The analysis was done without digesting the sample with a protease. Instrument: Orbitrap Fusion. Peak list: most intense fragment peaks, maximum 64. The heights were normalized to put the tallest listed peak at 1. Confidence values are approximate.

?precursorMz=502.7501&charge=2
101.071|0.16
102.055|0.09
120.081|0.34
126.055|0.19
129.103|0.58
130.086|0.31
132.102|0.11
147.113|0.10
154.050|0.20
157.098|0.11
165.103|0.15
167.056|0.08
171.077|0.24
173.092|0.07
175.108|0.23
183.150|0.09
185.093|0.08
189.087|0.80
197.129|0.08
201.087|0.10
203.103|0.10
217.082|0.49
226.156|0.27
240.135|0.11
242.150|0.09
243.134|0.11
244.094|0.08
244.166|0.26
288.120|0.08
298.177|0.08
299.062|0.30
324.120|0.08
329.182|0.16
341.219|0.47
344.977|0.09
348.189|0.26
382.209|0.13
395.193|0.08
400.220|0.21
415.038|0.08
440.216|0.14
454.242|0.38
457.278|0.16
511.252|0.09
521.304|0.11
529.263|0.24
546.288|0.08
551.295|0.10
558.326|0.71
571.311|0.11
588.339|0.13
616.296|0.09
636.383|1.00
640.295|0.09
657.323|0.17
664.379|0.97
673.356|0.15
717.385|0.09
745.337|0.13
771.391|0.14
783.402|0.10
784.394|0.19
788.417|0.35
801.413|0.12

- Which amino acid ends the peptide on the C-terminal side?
  Leucine or isoleucine (L/I)

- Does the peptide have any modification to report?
  The answer is no.

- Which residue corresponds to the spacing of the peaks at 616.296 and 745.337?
  Between the peaks lies a gap of 129.041, matching glutamate (E), for which the residue mass is 129.043.

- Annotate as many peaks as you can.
  132.102 y1; 588.339 y5; 717.385 y6; 788.417 y7; 217.082 b2; 288.120 b3; 616.296 b6; 745.337 b7; 242.150 y2-H2O; 243.134 y2-NH3; 571.311 y5-NH3; 771.391 y7-NH3; 189.087 a2; 101.071 Imm-Q; 102.055 Imm-E

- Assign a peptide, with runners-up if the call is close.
  SEAEKAEQI - very strong
Likely also present: TTQDPLSNK, charge 2, m/z 502.26; its peaks: 147.113 y1; 203.103 b2; 348.189 y3; 558.326 y5; 673.356 y6; 801.413 y7